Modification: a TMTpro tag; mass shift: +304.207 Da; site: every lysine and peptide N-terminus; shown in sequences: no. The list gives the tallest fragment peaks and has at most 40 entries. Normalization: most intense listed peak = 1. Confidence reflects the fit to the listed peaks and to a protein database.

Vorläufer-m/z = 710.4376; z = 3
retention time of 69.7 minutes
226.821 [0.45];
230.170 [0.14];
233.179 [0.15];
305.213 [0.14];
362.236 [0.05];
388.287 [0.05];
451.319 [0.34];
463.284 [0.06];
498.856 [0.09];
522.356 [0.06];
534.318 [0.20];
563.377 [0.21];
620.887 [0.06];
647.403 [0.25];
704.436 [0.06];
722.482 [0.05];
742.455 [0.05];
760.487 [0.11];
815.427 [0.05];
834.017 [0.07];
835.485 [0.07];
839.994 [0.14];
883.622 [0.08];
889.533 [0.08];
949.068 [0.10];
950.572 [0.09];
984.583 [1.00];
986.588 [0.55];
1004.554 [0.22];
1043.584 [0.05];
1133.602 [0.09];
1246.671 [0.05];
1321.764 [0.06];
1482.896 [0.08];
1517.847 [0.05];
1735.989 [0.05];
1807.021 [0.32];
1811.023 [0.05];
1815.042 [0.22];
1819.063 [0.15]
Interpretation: GTAILEDELKK
Probability: 0.99
Modified residues: only the fixed ones; Calculated monoisotopic mass: 2128.2925 Da; Error: -0.7 ppm; Backbone bonds with an ion: 10 of 10; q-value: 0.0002; Protein match: Alanine--tRNA ligase (alaS, P61698); Location: 378-388; Species: Bdellovibrio bacteriovorus; Residues the ladder does not order: none
Peaks accounted for: 305.213 whole tag, 362.236 b1, 451.319 y1, 463.284 b2, 498.856 y3++, 534.318 b3, 563.377 y4++, 620.887 y5++, 647.403 b4, 704.436 parent-H2O+++, 760.487 b5, 834.017 y9++, 839.994 b10++, 883.622 y2, 889.533 b6, 1004.554 b7, 1133.602 b8, 1246.671 b9, 1482.896 y7

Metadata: The sample was obtained from Bdellovibrio bacteriovorus HD100. Digestion: trypsin. MS/MS acquired on Orbitrap Fusion Lumos.